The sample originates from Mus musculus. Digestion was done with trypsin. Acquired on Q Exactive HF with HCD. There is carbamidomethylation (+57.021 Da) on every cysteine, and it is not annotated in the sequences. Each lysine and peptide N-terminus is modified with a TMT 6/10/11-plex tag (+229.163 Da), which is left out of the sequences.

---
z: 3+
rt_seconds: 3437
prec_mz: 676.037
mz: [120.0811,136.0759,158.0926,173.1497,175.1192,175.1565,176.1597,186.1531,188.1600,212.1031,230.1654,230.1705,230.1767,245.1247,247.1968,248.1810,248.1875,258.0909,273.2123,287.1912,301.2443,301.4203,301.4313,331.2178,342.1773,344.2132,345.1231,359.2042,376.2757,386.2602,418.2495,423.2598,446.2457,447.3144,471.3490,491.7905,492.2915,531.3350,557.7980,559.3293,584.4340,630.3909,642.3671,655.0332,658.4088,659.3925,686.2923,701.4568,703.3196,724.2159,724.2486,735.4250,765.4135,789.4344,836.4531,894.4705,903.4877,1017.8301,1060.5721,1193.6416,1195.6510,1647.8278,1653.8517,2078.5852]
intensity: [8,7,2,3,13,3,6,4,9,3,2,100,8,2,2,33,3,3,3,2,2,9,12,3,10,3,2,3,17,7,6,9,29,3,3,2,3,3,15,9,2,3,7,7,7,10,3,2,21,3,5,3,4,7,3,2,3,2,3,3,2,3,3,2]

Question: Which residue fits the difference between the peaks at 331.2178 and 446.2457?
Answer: The spacing comes out at 115.0279. That corresponds to aspartate (D), residue mass 115.0269.

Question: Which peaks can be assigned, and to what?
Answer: imm(F) = 120.0811 | y1-NH3 = 158.0926 | y1 = 175.1192 | intact tag = 230.1705 | y2-NH3 = 245.1247 | b1 = 331.2178 | y3-NH3 = 342.1773 | int PCS = 345.1231 | y3 = 359.2042 | a2 = 418.2495 | b2 = 446.2457 | a3 = 531.3350 | b3 = 559.3293 | b4-CH4SO = 642.3671 | y6-NH3 = 686.2923 | y6 = 703.3196 | b5-CH4SO = 789.4344 | y7 = 1060.5721

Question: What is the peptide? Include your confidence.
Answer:
  TDLM(+15.99)FLKPCSPSR, confident, 99%

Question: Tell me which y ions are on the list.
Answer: y1, y3, y6 and y7.

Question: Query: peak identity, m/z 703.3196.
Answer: Identity of m/z 703.3196: y6 - the last 6 residues (PCSPSR), charge 1+.

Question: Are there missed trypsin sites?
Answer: Missed sites: 0.

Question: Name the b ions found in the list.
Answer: b1, b2 and b3.